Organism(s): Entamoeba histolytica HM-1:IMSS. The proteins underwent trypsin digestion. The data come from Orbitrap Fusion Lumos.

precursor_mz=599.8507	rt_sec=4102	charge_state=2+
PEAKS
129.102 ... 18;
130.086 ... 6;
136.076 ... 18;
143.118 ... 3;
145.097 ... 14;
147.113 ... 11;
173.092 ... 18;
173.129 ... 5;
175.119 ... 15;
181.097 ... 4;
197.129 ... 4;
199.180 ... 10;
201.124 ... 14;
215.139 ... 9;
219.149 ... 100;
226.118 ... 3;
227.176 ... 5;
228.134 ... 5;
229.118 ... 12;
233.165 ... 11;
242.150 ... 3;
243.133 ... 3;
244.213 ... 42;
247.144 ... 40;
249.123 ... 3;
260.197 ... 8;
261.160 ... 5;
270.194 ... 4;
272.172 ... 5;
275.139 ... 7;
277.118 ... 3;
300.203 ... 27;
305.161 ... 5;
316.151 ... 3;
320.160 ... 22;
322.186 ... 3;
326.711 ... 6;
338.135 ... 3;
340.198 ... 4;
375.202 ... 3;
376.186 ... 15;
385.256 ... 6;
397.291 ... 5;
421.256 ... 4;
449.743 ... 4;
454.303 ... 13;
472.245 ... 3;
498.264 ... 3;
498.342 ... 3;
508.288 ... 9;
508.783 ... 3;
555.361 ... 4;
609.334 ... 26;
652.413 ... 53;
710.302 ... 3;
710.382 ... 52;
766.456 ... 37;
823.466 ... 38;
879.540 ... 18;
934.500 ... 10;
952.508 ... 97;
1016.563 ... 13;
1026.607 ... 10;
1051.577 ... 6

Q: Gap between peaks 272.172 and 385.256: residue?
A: The gap amounts to 113.084; the matching residue is leucine or isoleucine (L/I) at residue mass 113.084.

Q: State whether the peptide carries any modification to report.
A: Modifications to report: none.

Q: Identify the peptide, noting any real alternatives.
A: TAFINPGILPR (almost certain)

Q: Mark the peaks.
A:
145.097	a_2
173.092	b_2
175.119	y_1
272.172	y_2
320.160	b_3
326.711	y_6^2
375.202	internal FIN
385.256	y_3
498.342	y_4
555.361	y_5
652.413	y_6
766.456	y_7
879.540	y_8
1026.607	y_9
Likely also present: FVELTTSVFR, charge 2, m/z 599.83; its peaks: b_2 247.144, y_2 322.186, b_3 376.186, y_3 421.256, y_4 508.288, y_5 609.334, y_6 710.382, y_7 823.466, y_8 952.508, y_9 1051.577